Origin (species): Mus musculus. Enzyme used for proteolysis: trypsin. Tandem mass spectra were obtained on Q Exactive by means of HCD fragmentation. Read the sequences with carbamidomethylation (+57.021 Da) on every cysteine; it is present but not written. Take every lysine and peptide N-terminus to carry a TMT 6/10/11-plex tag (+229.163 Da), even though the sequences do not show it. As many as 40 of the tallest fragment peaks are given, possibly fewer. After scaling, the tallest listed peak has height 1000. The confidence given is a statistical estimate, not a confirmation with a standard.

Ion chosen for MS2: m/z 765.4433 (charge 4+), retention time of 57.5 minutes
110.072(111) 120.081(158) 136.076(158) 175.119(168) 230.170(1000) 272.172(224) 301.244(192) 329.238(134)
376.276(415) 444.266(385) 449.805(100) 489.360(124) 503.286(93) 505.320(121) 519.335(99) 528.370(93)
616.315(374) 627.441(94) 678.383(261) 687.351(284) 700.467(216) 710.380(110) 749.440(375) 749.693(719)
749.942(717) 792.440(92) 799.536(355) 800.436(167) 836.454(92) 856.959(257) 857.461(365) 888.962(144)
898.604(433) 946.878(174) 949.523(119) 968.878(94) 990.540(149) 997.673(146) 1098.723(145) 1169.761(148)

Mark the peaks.
175.119 y1+ +R, 272.172 y2+ +P, 700.467 y4+ +AK, 799.536 y5+ +V, 898.604 y6+ +V, 449.805 y6++, 997.673 y7+ +V, 1098.723 y8+ +T, 1169.761 y9+ +A, 329.238 b1+ +V, 444.266 b2+ +D, 616.315 b4+ +GD, 687.351 b5+ +A, 800.436 b6+ +L, 710.380 b9++ +M[Oxidation]KD, 888.962 b12++ +VEE, 301.244 a1+, 749.440 parent-CH4SO++++, 528.370 internal VAK, 627.441 internal VVAK, 230.170 cleaved tag, 749.693 parent-CH4SO++++ isotope, 749.942 parent-CH4SO++++ 2nd isotope

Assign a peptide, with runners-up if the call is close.
VDGDALM[Oxidation]KDVEEIATVVVAKPR
Est. probability: 99%

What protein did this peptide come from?
Protein LLP homolog (Llph, Q9D945), residues 35 to 56.

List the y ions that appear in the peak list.
y1, y2, y4, y5, y6, y7, y8 and y9.

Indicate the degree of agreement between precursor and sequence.
The m/z should be 765.4411 in theory, so the error is +2.9 ppm.

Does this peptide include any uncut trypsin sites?
Yes; the enzyme missed 1, after K8.